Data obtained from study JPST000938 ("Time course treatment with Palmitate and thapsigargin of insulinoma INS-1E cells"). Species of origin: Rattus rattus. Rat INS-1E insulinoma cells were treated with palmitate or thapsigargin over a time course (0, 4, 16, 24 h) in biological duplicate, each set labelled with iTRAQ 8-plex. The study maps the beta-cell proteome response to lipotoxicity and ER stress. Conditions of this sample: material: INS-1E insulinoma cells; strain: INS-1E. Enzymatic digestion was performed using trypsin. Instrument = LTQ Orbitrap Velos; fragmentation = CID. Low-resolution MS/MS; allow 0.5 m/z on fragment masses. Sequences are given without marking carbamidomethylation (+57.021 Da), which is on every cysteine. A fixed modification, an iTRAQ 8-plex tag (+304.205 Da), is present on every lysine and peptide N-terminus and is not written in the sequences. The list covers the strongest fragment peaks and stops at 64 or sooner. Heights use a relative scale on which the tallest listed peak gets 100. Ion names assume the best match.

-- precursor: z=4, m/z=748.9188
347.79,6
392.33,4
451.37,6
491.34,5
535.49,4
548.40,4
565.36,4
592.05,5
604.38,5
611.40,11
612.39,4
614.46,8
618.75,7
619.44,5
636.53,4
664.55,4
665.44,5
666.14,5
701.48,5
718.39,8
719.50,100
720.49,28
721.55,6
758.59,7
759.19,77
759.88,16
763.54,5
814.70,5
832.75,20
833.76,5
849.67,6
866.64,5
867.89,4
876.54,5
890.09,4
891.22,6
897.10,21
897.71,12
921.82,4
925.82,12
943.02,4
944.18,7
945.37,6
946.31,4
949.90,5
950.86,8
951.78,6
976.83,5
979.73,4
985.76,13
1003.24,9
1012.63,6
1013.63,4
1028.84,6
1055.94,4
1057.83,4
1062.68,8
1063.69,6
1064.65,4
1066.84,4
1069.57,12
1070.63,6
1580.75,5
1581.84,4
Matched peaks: 451.37 (y(1)); 347.79 (y(3)^2+); 866.64 (y(5)); 979.73 (y(6)); 890.09 (y(14)^2+); 1003.24 (y(16)^2+); 759.19 (y(18)^3+); 392.33 (b(1)); 491.34 (b(2)); 604.38 (b(3)); 719.50 (b(4)); 665.44 (b(9)^2+); 950.86 (b(15)^2+); 701.48 (b(4)-H2O); 832.75 (y(13)^2+ or b(5)); 720.49 (b(4) isotope)
Shortlist:
  SVIDLRPEDVAQESGILGDRSK [very high]
Chemical formula: C114[13C]14H218N36[15N]2O43 | Calculated mass: 2991.6450 Da | Mass error: +0.4 ppm | Bonds covered: 12 of 21